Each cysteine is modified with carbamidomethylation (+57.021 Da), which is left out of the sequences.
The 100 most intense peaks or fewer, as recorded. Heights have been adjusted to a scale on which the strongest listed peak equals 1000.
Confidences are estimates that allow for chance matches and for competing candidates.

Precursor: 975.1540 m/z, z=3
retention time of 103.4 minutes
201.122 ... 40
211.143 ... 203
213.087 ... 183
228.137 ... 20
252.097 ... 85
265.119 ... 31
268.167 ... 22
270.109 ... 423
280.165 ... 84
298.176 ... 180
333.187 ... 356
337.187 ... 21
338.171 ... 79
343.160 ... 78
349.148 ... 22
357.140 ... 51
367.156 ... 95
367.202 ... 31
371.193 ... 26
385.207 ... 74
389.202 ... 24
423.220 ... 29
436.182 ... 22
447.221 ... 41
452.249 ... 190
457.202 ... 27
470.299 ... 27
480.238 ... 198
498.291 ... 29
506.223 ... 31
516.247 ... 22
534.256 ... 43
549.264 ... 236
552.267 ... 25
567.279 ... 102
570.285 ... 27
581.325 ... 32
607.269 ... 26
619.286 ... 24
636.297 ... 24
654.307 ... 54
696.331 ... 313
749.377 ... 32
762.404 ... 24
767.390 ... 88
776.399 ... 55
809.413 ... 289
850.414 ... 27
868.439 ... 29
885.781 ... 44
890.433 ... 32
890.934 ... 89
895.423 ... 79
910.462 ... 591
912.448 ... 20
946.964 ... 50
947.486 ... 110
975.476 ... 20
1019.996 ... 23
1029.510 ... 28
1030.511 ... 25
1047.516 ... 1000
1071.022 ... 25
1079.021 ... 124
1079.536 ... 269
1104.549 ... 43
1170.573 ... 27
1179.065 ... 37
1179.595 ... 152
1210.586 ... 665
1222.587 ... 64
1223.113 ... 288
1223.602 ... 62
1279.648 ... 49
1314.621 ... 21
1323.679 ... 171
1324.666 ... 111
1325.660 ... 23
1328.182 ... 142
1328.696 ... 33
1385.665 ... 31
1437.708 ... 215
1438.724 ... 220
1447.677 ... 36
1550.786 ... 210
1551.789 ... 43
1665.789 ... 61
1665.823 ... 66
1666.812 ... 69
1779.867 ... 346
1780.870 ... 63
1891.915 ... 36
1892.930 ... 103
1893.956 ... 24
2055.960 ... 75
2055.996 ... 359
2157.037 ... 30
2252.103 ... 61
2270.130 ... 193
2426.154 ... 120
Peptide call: GPDPLSSLTYINDLNLYHTLFTDSAR
Probability: 99%
Chemical formula: C131H199N33O43
Calculated mass: 2922.4400 Da
Explained intensity: 79%
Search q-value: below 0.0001
Protein match: tRNA nucleotidyltransferase (SMACR_03810, A0A8S9A8F0)
Position in protein: 346-371
Taxon: Sordaria macrospora
Identified fragments:
- 201.122: LS internal
- 211.143: PL internal
- 213.087: PD internal
- 252.097: b3-H2O
- 265.119: TY internal
- 270.109: b3
- 280.165: PLS-H2O internal
- 298.176: PLS internal
- 333.187: y3
- 343.160: IND internal
- 349.148: b4-H2O
- 367.156: b4
- 385.207: PLSS internal
- 389.202: SSLT internal
- 423.220: PDPL internal
- 447.221: y8-NH3++
- 452.249: a5
- 457.202: NDLN internal
- 480.238: b5
- 498.291: PLSSL internal
- 506.223: YIND internal
- 549.264: y5
- 567.279: b6
- 636.297: b7-H2O
- 654.307: b7
- 696.331: y6
- 749.377: b8-H2O
- 767.390: b8
- 809.413: y7
- 850.414: b9-H2O
- 868.439: b9
- 890.433: y15++
- 910.462: y8
- 946.964: y16++
- 1019.996: y17-NH3++
- 1029.510: y9-H2O
- 1030.511: y9-H2O isotope
- 1047.516: y9
- 1079.021: y18++
- 1170.573: y20-NH3++
- 1179.065: y20++
- 1179.595: b21-NH3++
- 1210.586: y10
- 1222.587: y21++
- 1323.679: y11
- 1437.708: y12
- 1438.724: y12 isotope
- 1550.786: y13
- 1551.789: y13 isotope
- 1665.823: y14
- 1666.812: y14 isotope
- 1779.867: y15
- 1780.870: y15 isotope
- 1892.930: y16
- 2055.996: y17
- 2157.037: y18
- 2252.103: y19-H2O
- 2270.130: y19
- 2426.154: y21-H2O

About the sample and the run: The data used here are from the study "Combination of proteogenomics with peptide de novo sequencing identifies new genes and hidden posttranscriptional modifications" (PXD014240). Sample species: Sordaria macrospora. Conditions of this sample: strain: R19027 (wild type); genotype: wild type; genome: PRJNA391581; material: mycelium; time: 7 days; medium: BMM liquid medium; method: trypsin digestion, pH 8. Enzymatic digestion was performed using trypsin.